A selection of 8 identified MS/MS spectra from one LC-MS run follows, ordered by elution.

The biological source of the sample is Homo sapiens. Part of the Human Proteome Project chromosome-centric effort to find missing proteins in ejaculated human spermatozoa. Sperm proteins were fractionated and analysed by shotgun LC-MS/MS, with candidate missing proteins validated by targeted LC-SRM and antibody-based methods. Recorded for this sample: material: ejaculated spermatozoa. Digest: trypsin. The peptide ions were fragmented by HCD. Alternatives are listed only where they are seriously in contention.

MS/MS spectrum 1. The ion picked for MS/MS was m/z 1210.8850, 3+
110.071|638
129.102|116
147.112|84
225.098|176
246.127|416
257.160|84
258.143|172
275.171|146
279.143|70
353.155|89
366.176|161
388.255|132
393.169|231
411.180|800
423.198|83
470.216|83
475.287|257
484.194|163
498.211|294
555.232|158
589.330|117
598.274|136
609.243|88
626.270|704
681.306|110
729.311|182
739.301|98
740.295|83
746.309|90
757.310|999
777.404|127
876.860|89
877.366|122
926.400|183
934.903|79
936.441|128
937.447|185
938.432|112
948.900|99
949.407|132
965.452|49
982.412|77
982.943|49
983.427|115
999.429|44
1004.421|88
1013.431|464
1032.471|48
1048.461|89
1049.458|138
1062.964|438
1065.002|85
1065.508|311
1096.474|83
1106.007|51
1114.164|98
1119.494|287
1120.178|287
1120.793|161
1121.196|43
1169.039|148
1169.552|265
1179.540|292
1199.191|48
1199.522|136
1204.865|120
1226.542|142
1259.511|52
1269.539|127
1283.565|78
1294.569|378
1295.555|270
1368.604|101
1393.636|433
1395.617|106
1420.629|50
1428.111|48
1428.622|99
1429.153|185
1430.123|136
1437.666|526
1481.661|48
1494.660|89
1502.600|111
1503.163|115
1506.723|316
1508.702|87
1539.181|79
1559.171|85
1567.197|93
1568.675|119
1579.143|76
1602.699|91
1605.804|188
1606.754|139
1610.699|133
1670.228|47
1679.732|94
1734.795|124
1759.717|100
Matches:
* C(+57.02)IHSGAMPQNYQDSLGHEVIVN(+0.98)NQC(+57.02)STNSLQK - probable, 95%
Molecular formula: C149H236N46O54S3 | Taxon: Homo sapiens
Peak identities: 110.071 = imm H, 129.102 = y1-H2O, 147.112 = y1, 225.098 = internal HS, 246.127 = a2, 257.160 = y2-H2O, 258.143 = y2-NH3, 275.171 = y2, 353.155 = internal HSGA, 366.176 = internal HEV, 388.255 = y3, 393.169 = b3-H2O, 411.180 = b3, 423.198 = internal GHEV, 470.216 = a4, 475.287 = y4, 498.211 = b4, 555.232 = b5, 589.330 = y5, 598.274 = a6, 626.270 = b6, 729.311 = a7, 739.301 = b7-H2O, 746.309 = internal PQNYQD, 757.310 = b7, 777.404 = y7, 936.441 = y16²⁺, 937.447 = y8, 948.900 = b17²⁺, 949.407 = b17²⁺ M+1, 982.412 = b9, 1004.421 = b18-H2O²⁺, 1013.431 = b18²⁺, 1048.461 = y9-NH3, 1062.964 = b19²⁺, 1065.002 = y19²⁺, 1065.508 = y9, 1096.474 = b10, 1119.494 = b20²⁺, 1169.039 = b21²⁺, 1179.540 = y10, 1204.865 = parent-H2O³⁺, 1226.542 = b22²⁺, 1259.511 = b11, 1283.565 = b23²⁺, 1294.569 = y11, 1393.636 = y12, 1429.153 = y25-NH3²⁺, 1437.666 = y25²⁺, 1494.660 = y26-NH3²⁺, 1502.600 = b13, 1503.163 = y26²⁺, 1506.723 = y13, 1567.197 = y28²⁺, 1605.804 = y14, 1670.228 = b30-NH3²⁺

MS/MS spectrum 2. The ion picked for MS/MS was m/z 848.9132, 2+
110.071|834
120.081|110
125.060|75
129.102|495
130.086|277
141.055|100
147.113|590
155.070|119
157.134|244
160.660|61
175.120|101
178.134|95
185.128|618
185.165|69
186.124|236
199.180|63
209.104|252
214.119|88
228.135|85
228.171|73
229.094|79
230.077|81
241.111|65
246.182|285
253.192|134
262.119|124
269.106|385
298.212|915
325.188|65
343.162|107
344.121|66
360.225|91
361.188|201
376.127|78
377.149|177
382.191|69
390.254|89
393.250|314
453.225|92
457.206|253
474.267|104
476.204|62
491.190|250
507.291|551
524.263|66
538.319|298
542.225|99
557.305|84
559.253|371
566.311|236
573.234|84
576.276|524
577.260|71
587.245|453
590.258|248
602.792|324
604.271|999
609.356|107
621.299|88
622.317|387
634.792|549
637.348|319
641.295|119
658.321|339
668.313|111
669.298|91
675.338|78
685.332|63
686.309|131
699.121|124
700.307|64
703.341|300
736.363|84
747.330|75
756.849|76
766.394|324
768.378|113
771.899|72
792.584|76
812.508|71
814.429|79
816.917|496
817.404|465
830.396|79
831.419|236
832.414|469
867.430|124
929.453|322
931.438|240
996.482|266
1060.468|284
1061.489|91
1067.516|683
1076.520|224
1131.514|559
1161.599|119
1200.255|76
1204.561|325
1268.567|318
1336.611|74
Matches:
* LALMHAEYFM(+15.99)NNVK - confident, 99%
Molecular formula: C76H117N19O21S2 | Taxon: Homo sapiens
Peak identities: 110.071 = imm H, 120.081 = imm F, 129.102 = y1-H2O, 130.086 = y1-NH3, 147.113 = y1, 157.134 = a2, 185.128 = b2, 228.171 = y2-H2O, 246.182 = y2, 298.212 = b3, 360.225 = y3, 376.127 = internal M(+15.99)NN, 382.191 = internal LMH, 453.225 = internal ALMH, 474.267 = y4, 538.319 = a5, 557.305 = y5-CH4SO, 566.311 = b5, 602.792 = y10-CH4SO²⁺, 604.271 = y5-NH3, 609.356 = a6, 621.299 = y5, 634.792 = y10²⁺, 637.348 = b6, 668.313 = y11-CH4SO²⁺, 669.298 = b11²⁺, 700.307 = y11²⁺, 756.849 = y12²⁺, 766.394 = b7, 768.378 = y6, 816.917 = parent-CH4SO²⁺, 867.430 = y7-CH4SO, 929.453 = b8, 931.438 = y7, 996.482 = y8-CH4SO, 1060.468 = y8, 1067.516 = y9-CH4SO, 1076.520 = b9, 1131.514 = y9, 1268.567 = y10

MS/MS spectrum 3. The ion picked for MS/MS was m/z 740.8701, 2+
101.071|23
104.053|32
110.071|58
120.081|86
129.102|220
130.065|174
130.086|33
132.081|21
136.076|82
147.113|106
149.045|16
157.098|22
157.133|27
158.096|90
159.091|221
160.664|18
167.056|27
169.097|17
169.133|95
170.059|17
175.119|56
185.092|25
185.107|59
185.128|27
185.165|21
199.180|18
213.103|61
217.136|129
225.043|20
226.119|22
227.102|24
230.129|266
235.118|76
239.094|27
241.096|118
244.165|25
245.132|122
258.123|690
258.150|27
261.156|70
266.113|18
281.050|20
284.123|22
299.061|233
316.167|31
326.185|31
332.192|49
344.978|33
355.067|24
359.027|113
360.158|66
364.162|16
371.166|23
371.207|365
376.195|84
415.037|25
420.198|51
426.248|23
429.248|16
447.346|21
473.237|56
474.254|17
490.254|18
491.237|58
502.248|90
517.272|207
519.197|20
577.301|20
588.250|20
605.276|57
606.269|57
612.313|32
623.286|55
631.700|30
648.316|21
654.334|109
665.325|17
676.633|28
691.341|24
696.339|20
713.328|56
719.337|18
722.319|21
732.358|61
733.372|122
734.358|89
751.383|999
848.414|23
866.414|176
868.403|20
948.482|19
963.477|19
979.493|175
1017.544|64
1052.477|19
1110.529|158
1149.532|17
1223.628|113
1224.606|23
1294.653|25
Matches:
* WALMIDPHGQANK - confident, 99%
Molecular formula: C66H101N19O18S | Taxon: Homo sapiens
Peak identities: 101.071 = imm Q, 104.053 = imm M, 110.071 = imm H, 129.102 = y1-H2O, 130.086 = y1-NH3, 147.113 = y1, 157.133 = internal AL-CO, 159.091 = imm W, 185.128 = internal AL, 217.136 = internal LM-CO, 230.129 = a2, 235.118 = internal PH, 245.132 = internal LM, 258.123 = b2, 261.156 = y2, 316.167 = internal ALM, 332.192 = y3, 360.158 = internal MID, 371.166 = internal GQAN, 371.207 = b3, 376.195 = y7²⁺, 420.198 = internal PHGQ, 474.254 = a4, 490.254 = y9²⁺, 491.237 = internal PHGQA, 502.248 = b4, 517.272 = y5, 605.276 = internal PHGQAN, 612.313 = y11²⁺, 654.334 = y6, 732.358 = parent-NH3²⁺, 734.358 = y7-NH3, 751.383 = y7, 866.414 = y8, 979.493 = y9, 1110.529 = y10, 1223.628 = y11, 1294.653 = y12

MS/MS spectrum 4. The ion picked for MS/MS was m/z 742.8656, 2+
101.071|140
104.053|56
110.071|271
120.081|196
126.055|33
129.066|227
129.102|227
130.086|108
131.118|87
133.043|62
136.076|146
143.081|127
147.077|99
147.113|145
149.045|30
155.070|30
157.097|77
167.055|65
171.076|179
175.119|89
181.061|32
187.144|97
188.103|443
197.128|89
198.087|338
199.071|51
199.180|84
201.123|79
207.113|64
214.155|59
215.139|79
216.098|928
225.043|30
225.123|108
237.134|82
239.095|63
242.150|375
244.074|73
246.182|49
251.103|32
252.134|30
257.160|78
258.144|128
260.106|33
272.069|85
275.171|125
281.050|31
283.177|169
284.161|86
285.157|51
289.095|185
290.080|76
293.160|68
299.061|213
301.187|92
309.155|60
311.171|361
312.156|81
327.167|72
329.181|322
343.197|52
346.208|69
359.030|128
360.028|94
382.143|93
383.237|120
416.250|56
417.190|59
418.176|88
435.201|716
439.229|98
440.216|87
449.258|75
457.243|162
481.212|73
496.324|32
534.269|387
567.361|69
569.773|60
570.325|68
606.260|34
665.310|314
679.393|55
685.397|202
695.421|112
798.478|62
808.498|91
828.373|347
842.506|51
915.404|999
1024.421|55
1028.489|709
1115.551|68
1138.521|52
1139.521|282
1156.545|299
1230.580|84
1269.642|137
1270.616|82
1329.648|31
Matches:
* NTLQISYMVC(+57.02)QK - confident, 99%
Molecular formula: C63H105N17O20S2 | Taxon: Homo sapiens
Peak identities: 101.071 = imm Q, 104.053 = imm M, 129.102 = y1-H2O, 130.086 = y1-NH3, 133.043 = imm C(cam), 136.076 = imm Y, 147.113 = y1, 187.144 = internal TL-CO, 188.103 = a2, 197.128 = internal TL-H2O, 198.087 = b2-H2O, 199.071 = b2-NH3, 201.123 = internal IS, 214.155 = internal LQ-CO, 215.139 = internal TL, 216.098 = b2, 242.150 = internal LQ, 251.103 = internal SY, 257.160 = y2-H2O, 258.144 = y2-NH3, 260.106 = internal VC(+57.02), 275.171 = y2, 289.095 = internal C(+57.02)Q, 301.187 = a3, 311.171 = b3-H2O, 312.156 = b3-NH3, 329.181 = b3, 343.197 = internal TLQ, 382.143 = internal SYM, 417.190 = y3-H2O, 418.176 = y3-NH3, 435.201 = y3, 439.229 = b4-H2O, 440.216 = b4-NH3, 457.243 = b4, 481.212 = internal SYMV, 534.269 = y4, 569.773 = y9-H2O²⁺, 570.325 = b5, 665.310 = y5, 828.373 = y6, 915.404 = y7, 1028.489 = y8, 1139.521 = y9-NH3, 1156.545 = y9, 1269.642 = y10

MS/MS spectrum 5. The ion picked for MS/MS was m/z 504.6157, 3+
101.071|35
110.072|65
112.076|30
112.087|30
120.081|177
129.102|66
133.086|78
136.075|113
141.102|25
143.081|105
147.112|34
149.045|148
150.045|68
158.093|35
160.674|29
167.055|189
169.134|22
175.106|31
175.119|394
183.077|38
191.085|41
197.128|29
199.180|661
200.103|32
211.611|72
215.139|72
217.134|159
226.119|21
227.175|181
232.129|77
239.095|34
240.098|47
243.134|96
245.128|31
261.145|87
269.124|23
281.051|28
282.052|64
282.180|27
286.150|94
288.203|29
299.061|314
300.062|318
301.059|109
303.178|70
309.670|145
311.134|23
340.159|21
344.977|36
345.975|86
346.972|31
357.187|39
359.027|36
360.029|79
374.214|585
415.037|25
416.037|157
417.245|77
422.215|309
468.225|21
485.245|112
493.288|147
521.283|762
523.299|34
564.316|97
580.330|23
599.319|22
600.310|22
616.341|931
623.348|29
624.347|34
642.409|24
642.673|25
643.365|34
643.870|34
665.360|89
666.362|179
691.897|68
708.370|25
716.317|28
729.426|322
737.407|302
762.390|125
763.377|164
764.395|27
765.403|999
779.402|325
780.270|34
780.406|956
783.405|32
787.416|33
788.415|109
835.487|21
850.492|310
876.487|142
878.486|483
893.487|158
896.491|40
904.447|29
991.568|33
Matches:
* EPGRVPFLLEAQR - confident, 99%
Molecular formula: C68H110N20O19 | Taxon: Homo sapiens
Peak identities: 101.071 = imm Q, 112.087 = imm R-NH3, 120.081 = imm F, 158.093 = y1-NH3, 169.134 = internal VP-CO, 175.119 = y1, 197.128 = internal VP, 199.180 = internal LL-CO, 200.103 = internal AQ, 211.611 = b4-H2O²⁺, 215.139 = internal LE-CO, 217.134 = internal PF-CO, 227.175 = internal LL, 243.134 = internal LE, 245.128 = internal PF, 261.145 = b5-H2O²⁺, 286.150 = y2-NH3, 303.178 = y2, 309.670 = b6-H2O²⁺, 357.187 = y3-NH3, 374.214 = y3, 422.215 = b4-H2O, 485.245 = y4-H2O, 521.283 = b5-H2O, 599.319 = y5-NH3, 616.341 = y5, 643.365 = y11²⁺, 643.870 = y11²⁺ M+1, 691.897 = y12²⁺, 729.426 = y6, 765.403 = b7-H2O, 783.405 = b7, 876.487 = y7, 878.486 = b8-H2O, 896.491 = b8, 991.568 = b9-H2O

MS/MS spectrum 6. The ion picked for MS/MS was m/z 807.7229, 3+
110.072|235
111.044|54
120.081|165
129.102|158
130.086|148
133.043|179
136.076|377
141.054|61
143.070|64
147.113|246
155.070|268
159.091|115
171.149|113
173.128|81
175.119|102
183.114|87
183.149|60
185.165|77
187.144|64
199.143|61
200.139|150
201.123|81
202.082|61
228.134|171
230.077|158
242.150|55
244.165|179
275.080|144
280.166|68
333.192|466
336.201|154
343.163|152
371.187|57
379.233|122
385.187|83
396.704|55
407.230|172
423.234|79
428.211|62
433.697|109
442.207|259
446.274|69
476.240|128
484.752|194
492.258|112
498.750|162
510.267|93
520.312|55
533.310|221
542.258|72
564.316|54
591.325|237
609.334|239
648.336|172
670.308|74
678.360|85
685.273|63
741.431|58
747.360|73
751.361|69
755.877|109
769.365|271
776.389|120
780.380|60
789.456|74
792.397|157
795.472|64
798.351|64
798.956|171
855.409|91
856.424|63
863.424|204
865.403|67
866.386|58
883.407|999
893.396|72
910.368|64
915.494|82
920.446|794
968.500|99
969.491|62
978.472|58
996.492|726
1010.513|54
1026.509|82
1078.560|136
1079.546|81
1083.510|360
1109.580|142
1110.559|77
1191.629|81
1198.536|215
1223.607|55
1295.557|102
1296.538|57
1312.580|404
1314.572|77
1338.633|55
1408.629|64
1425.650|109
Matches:
* VVHSSVC(+57.02)NILNDYGSQDSIWK - confident, 99%
Molecular formula: C105H161N29O35S | Taxon: Homo sapiens
Peak identities: 110.072 = imm H, 129.102 = y1-H2O, 130.086 = y1-NH3, 133.043 = imm C(cam), 136.076 = imm Y, 147.113 = y1, 159.091 = imm W, 171.149 = a2, 173.128 = internal SI-CO, 183.114 = internal SI-H2O, 199.143 = b2, 200.139 = internal NI-CO, 201.123 = internal SI, 202.082 = internal ND-CO, 228.134 = internal NI, 230.077 = internal ND, 275.080 = internal C(+57.02)N, 333.192 = y2, 336.201 = b3, 343.163 = internal LND, 385.187 = b7²⁺, 423.234 = b4, 433.697 = b8-NH3²⁺, 442.207 = b8²⁺, 446.274 = y3, 492.258 = b5-H2O, 498.750 = b9²⁺, 510.267 = b5, 533.310 = y4, 542.258 = y9²⁺, 591.325 = b6-H2O, 609.334 = b6, 648.336 = y5, 751.361 = b13²⁺, 769.365 = b7, 776.389 = y6, 855.409 = a8, 863.424 = y7, 865.403 = b8-H2O, 866.386 = b8-NH3, 883.407 = b8, 920.446 = y8, 968.500 = a9, 978.472 = b9-H2O, 996.492 = b9, 1083.510 = y9, 1109.580 = b10, 1198.536 = y10, 1223.607 = b11, 1295.557 = y11-NH3, 1312.580 = y11, 1338.633 = b12, 1408.629 = y12-NH3, 1425.650 = y12

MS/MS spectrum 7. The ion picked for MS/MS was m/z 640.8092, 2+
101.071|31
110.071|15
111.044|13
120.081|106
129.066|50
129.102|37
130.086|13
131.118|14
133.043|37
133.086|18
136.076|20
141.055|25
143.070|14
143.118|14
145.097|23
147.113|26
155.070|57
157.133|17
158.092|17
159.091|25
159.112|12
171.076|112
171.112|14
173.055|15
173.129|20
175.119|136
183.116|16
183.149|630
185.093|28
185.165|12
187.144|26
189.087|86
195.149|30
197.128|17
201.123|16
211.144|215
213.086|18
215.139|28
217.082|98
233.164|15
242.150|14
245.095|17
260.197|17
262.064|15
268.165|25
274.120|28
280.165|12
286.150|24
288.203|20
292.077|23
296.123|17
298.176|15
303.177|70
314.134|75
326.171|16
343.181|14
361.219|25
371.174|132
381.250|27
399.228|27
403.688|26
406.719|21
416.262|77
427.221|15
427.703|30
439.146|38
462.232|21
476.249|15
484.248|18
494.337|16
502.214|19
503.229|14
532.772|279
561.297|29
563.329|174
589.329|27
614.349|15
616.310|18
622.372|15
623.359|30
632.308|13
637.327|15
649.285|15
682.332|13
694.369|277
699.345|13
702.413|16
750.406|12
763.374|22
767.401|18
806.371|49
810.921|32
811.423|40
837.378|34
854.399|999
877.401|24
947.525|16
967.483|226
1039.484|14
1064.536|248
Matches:
* TDPIC(+57.02)MFLQR - confident, 99%
Molecular formula: C55H89N15O16S2 | Taxon: Homo sapiens
Peak identities: 101.071 = imm Q, 120.081 = imm F, 133.043 = imm C(cam), 158.092 = y1-NH3, 175.119 = y1, 183.149 = internal PI-CO, 185.093 = internal DP-CO, 189.087 = a2, 211.144 = internal PI, 213.086 = internal DP, 217.082 = b2, 242.150 = internal LQ, 274.120 = internal IC(+57.02), 286.150 = y2-NH3, 292.077 = internal C(+57.02)M, 296.123 = b3-H2O, 303.177 = y2, 314.134 = b3, 326.171 = internal DPI, 371.174 = internal PIC(+57.02), 416.262 = y3, 427.221 = b4, 427.703 = y6²⁺, 439.146 = internal C(+57.02)MF, 484.248 = y7²⁺, 502.214 = internal PIC(+57.02)M, 532.772 = y8²⁺, 563.329 = y4, 649.285 = internal PIC(+57.02)MF, 694.369 = y5, 837.378 = y6-NH3, 854.399 = y6, 967.483 = y7, 1064.536 = y8

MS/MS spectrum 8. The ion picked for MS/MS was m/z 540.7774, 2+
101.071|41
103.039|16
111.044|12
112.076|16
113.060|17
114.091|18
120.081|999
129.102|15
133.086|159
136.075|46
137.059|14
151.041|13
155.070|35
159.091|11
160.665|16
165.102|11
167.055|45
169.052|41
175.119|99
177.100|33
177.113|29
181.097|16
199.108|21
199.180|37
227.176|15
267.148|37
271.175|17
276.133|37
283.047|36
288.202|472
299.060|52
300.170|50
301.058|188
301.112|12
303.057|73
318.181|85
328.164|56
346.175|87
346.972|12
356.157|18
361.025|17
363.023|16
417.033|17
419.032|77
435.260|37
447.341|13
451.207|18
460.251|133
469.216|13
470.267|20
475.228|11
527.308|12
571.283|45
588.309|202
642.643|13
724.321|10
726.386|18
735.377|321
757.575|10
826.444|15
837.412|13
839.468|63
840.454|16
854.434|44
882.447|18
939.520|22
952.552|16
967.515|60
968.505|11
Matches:
* (+42.01)-VGFFQGDIR - confident, 99%
Molecular formula: C50H73N13O14
Peak identities: 101.071 = imm Q, 114.091 = a1, 120.081 = imm F, 175.119 = y1, 181.097 = b2-H2O, 199.108 = b2, 271.175 = y2-NH3, 276.133 = internal FQ, 288.202 = y2, 301.112 = internal QGD, 318.181 = a3, 328.164 = b3-H2O, 346.175 = b3, 460.251 = y4, 571.283 = y5-NH3, 588.309 = y5, 735.377 = y6, 882.447 = y7